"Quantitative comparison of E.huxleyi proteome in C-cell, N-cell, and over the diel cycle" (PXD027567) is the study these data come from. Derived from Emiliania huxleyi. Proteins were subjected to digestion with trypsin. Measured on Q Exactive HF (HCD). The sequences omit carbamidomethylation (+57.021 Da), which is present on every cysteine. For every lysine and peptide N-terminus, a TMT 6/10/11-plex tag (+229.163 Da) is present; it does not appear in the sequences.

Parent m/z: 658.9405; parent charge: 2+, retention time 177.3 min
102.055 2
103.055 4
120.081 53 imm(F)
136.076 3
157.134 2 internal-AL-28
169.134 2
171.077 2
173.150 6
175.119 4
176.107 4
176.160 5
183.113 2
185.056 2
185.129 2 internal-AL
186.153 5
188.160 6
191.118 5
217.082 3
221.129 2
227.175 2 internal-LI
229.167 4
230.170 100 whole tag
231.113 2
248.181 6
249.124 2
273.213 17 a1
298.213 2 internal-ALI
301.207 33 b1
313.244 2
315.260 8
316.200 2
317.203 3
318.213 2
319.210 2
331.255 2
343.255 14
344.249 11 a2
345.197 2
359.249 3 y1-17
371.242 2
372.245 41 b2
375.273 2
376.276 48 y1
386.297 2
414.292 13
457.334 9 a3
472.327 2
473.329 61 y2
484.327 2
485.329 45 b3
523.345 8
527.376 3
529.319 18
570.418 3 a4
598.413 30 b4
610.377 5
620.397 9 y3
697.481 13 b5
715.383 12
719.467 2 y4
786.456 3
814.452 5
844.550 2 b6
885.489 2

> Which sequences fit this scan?
AALIVFPK
How sure: firm

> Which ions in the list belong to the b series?
b1, b2, b3, b4, b5 and b6.